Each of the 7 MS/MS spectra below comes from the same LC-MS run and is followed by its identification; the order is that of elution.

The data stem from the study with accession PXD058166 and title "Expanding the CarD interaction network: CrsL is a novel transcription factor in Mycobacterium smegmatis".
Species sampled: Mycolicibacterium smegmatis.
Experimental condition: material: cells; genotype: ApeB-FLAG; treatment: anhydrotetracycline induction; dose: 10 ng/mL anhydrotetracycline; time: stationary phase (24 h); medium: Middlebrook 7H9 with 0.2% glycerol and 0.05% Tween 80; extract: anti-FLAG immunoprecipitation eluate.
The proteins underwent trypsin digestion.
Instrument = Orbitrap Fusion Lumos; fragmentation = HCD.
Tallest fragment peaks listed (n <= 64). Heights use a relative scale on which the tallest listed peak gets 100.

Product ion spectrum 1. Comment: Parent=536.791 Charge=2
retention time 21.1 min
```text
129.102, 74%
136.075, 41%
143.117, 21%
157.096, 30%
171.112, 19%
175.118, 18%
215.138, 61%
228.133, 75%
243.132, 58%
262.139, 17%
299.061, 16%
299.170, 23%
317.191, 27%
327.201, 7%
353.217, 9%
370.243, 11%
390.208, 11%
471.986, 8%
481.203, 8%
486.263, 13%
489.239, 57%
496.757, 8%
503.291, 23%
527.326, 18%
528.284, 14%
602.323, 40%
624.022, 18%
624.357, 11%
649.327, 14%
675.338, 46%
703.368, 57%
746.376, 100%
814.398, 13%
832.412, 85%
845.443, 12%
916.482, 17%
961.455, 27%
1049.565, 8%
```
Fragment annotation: y(1) (175.118), y(3) (390.208), y(4) (503.291), y(6) (675.338), y(7) (746.376), y(8) (845.443), y(9) (916.482), b(2) (157.096), b(3) (228.133), b(4) (327.201), y(4)-NH3 (486.263), a(2) (129.102), int. AVAG (299.170)
Possible sequences: {"GVAVAGDISQR": 0.99}
PTMs: none | Precursor neutral mass: 1071.567 Da | Order not fixed by the main ion series: G1-V2, G6-D7, S9-Q10
Probable second peptide in the scan: IEETLGDAAR (2+), giving b(2) (243.132), y(3) (317.191), y(5) (489.239), y(6) (602.323), y(7) (703.368), y(8) (832.412), y(9) (961.455)

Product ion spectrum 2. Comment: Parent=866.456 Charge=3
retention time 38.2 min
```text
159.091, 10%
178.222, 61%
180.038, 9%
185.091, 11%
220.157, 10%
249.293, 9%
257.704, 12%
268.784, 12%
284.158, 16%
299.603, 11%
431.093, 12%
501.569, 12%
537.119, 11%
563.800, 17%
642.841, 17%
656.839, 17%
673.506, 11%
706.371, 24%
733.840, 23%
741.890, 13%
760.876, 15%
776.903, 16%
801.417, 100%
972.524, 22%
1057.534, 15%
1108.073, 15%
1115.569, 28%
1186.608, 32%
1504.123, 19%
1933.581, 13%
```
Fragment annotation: y(7) (801.417), y(10) (1115.569), y(11) (1186.608), y(19)++ (1057.534), y(20)++ (1108.073), b(2) (185.091), b(3) (284.158), b(9) (972.524), b(11)++ (563.800), b(12)++ (656.839), b(13)++ (706.371), b(14)++ (741.890), imm. W (159.091)
Possible sequences: {"SPVVTHLTHPGWVASNLPNVSQTR": 0.90}
PTMs: none | Precursor neutral mass: 2596.346 Da | Order not fixed by the main ion series: S1-P2, H6-H9, P10-G11, S15-L17, P18-R24

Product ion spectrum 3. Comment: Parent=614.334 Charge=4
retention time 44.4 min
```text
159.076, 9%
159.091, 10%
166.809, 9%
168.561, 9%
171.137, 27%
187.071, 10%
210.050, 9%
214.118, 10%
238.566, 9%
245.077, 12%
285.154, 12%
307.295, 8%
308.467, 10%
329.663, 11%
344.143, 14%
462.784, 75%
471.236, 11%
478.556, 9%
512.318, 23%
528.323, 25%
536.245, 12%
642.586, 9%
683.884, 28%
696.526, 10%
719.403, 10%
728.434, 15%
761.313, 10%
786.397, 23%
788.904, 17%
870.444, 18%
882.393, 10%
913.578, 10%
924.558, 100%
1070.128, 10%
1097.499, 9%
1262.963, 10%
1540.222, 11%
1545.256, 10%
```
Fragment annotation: y(4) (528.323), y(6) (728.434), y(8) (924.558), y(8)++ (462.784), y(9)++ (512.318), y(12)++ (683.884), y(13)++ (719.403), b(3) (214.118), b(4) (285.154), b(5) (471.236), b(9) (870.444), int. AD-CO (159.076), int. AD (187.071), int. DE (245.077), int. DEV (344.143), imm. W (159.091)
Possible sequences: {"AAAAWKDGVFADEVVPVSIPQRK": 0.90}
PTMs: none | Precursor neutral mass: 2453.307 Da | Order not fixed by the main ion series: K6-V9, D12-V14, P16-V17, S18-I19, P20-K23

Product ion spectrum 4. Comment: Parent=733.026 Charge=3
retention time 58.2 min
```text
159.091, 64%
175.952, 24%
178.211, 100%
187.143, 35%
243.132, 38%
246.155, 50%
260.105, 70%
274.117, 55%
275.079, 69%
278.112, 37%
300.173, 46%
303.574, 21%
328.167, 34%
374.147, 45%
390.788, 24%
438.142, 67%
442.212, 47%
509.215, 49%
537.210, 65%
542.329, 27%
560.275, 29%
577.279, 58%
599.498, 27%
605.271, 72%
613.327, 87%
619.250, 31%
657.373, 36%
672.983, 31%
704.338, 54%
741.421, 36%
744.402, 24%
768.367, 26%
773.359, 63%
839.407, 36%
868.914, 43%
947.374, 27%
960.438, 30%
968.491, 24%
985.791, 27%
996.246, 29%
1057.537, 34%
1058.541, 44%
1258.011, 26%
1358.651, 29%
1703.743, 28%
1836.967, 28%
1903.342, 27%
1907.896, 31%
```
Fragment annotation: y(2) (246.155), y(6) (560.275), y(8) (768.367), y(9) (839.407), y(18)++ (868.914), b(2) (243.132), b(13) (1358.651)
Possible sequences: {"ELFAAAENALDNVAAHAGADAR": 0.90}
PTMs: none | Precursor neutral mass: 2196.056 Da | Order not fixed by the main ion series: E1-L2, F3-A4, A5-V13, A15-H16, A17-D20, A21-R22

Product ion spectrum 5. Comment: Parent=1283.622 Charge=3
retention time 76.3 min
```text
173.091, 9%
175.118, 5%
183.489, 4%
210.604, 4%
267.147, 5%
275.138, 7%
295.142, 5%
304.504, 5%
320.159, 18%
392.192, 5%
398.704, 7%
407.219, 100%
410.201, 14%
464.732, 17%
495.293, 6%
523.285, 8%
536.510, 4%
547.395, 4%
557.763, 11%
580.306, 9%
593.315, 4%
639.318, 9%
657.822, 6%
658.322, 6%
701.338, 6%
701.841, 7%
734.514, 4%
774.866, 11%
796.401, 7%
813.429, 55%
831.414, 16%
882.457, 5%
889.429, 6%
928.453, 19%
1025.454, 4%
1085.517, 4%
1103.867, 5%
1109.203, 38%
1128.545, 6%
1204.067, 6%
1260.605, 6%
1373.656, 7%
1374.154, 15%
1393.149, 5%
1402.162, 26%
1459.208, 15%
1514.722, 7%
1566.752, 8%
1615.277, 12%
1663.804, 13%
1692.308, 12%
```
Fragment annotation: y(1) (175.118), y(7) (813.429), y(7)++ (407.219), y(8) (928.453), y(8)++ (464.732), y(10)++ (557.763), y(12)++ (657.822), y(13)++ (701.338), y(14)++ (774.866), y(15)++ (831.414), y(22)++ (1204.067), y(23)++ (1260.605), y(25)++ (1373.656), y(26)++ (1402.162), b(2) (173.091), b(3) (320.159), y(7)-NH3 (796.401), y(7)-NH3++ (398.704), y(26)-H2O++ (1393.149), int. FF-CO (267.147), int. FF (295.142), int. PPSQ (410.201), int. PPSQI (523.285), int. PPSQIG (580.306), int. PAEANR (639.318), y(12)++ isotope (658.322), y(13)++ isotope (701.841), y(25)++ isotope (1374.154)
Possible sequences: {"TAFFGPPSQIGPELGTTNWADIFSTVADDPAEANRR": 0.90}
PTMs: none | Precursor neutral mass: 3847.844 Da | Order not fixed by the main ion series: T1-A2, F4-I10, P12-E13, G15-D21, T25-V26, A27-D28, P30-R35

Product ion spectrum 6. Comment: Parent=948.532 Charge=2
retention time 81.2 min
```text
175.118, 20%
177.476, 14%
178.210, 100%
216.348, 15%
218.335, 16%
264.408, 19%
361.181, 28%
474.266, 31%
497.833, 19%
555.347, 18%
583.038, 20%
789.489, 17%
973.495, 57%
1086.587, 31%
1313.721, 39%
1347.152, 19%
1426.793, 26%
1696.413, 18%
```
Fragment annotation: y(1) (175.118), y(3) (361.181), y(4) (474.266), y(9) (973.495), y(10) (1086.587), y(12) (1313.721), y(13) (1426.793)
Possible sequences: {"SAPTLLNLLQQATAIADR": 0.90}
PTMs: none | Precursor neutral mass: 1895.049 Da | Order not fixed by the main ion series: S1-L5, N7-L8, Q10-A14, A16-D17

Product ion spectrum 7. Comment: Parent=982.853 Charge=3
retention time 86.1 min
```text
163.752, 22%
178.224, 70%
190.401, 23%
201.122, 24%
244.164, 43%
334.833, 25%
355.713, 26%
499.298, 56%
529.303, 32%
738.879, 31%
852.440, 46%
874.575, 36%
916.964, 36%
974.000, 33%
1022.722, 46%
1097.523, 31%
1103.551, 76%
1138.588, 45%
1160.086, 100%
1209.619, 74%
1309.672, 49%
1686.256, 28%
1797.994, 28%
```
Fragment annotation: y(4) (499.298), y(12)++ (738.879), y(15)++ (852.440), y(16)++ (916.964), y(19)++ (1103.551), y(20)++ (1160.086), y(21)++ (1209.619), y(23)++ (1309.672), b(6) (529.303), int. SL (201.122)
Possible sequences: {"VGTASLVLEMIEAGVPFRDFSLDNPIR": 0.90}
PTMs: none | Precursor neutral mass: 2945.537 Da | Order not fixed by the main ion series: V1-A4, S5-L6, E9-I11, A13-V15, P16-D23, N24-R27